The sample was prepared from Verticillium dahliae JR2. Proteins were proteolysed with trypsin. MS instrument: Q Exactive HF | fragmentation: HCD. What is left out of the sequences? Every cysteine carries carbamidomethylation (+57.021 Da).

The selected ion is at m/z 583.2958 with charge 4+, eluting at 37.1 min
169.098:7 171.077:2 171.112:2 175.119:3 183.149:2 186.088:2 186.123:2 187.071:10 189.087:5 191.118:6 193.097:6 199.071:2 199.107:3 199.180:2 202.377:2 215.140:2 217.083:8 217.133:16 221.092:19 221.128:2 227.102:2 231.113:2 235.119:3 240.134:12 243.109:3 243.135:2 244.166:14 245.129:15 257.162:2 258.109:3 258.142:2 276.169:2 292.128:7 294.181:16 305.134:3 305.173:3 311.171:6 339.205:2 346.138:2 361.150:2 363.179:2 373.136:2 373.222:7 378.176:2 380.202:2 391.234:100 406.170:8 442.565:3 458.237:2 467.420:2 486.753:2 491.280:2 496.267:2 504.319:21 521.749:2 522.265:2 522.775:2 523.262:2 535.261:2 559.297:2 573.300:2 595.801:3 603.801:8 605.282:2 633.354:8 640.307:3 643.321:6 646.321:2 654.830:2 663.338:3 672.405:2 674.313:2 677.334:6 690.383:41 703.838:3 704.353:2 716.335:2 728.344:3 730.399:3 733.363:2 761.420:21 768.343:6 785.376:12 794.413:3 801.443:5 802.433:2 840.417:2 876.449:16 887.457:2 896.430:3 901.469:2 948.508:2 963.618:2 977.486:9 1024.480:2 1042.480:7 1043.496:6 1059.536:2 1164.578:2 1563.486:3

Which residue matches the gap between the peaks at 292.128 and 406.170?
With a residue mass of 114.043, asparagine (N) matches the gap of 114.042.

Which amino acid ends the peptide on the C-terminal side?
Residue: lysine (K).

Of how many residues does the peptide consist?
The peptide is 22 residues long.

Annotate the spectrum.
294.181 is y2 +FK, 391.234 is y3 +P, 504.319 is y4 +I, 633.354 is y5 +E, 690.383 is y6 +G, 761.420 is y7 +A, 876.449 is y8 +D, 977.486 is y9 +T, 221.092 is b2 +YG, 292.128 is b3 +A, 406.170 is b4 +N, 768.343 is b7 +PHQ, 896.430 is b8 +K, 603.801 is b12²⁺, 677.334 is b13²⁺ +F, 785.376 is b15²⁺ +TD, 276.169 is y2-H2O, 373.222 is y3-H2O, 193.097 is a2, 378.176 is a4, 169.098 is int(PA), 186.088 is int(AN), 187.071 is int(DA), 189.087 is int(TD-CO), 199.071 is int(TD-H2O), 215.140 is int(EI-CO), 217.083 is int(TD), 217.133 is int(PF-CO), 235.119 is int(PH), 240.134 is int(PAA), 243.109 is int(GAN), 243.135 is int(EI), 245.129 is int(PF), 257.162 is int(QK), 258.109 is int(AGE), 311.171 is int(PAAA), 363.179 is int(PHQ), 373.136 is int(DAGE), 458.237 is int(PAAAF)

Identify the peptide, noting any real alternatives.
YGANPHQKPAAAFTDAGEIPFK, very high

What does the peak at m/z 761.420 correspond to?
What appears at m/z 761.420 is y7, namely the last 7 residues (AGEIPFK), charge 1+.

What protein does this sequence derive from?
MGS-like domain-containing protein (BJF96_g4752, A0A2J8CVR0), residues 206 to 227.

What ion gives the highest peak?
Peak m/z 391.234 -> y3: the last 3 residues (PFK), charge 1+.